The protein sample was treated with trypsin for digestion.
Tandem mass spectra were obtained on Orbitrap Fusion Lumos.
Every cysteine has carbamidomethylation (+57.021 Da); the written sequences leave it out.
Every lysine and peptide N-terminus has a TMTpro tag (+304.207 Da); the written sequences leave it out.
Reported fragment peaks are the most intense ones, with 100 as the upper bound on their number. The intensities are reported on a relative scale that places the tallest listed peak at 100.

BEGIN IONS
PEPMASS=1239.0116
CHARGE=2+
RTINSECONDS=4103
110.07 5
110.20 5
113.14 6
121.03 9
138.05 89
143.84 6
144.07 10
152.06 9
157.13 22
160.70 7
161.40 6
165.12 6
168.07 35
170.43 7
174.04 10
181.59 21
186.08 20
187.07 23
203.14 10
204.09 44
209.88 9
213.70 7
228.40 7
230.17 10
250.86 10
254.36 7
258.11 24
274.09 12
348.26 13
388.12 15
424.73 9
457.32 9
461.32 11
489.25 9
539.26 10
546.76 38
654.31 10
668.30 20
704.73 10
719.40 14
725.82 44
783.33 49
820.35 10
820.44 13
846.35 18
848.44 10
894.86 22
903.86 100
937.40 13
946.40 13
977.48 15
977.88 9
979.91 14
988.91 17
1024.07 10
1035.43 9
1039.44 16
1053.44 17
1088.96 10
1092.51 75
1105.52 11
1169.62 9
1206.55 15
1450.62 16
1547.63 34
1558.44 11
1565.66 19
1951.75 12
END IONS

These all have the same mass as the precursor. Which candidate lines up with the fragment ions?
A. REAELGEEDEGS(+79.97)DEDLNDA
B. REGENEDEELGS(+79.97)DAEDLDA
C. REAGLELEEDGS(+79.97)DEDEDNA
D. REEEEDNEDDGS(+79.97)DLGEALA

D fits best.

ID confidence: firm, 99%
Fragment ions: 203.14 is y(2)+, 461.32 is b(1)+, 719.40 is b(3)+, 848.44 is b(4)+, 977.48 is b(5)+, 1092.51 is b(6)+, 1206.55 is b(7)+, 1450.62 is b(9)+, 725.82 is b(9)++, 1565.66 is b(10)+, 783.33 is b(10)++, 1547.63 is b(10)-H2O+, 846.35 is b(12)-H3PO4++, 903.86 is b(13)-H3PO4++, 988.91 is b(15)-H3PO4++, 1053.44 is b(16)-H3PO4++, 1088.96 is b(17)-H3PO4++, 258.11 is GEA internal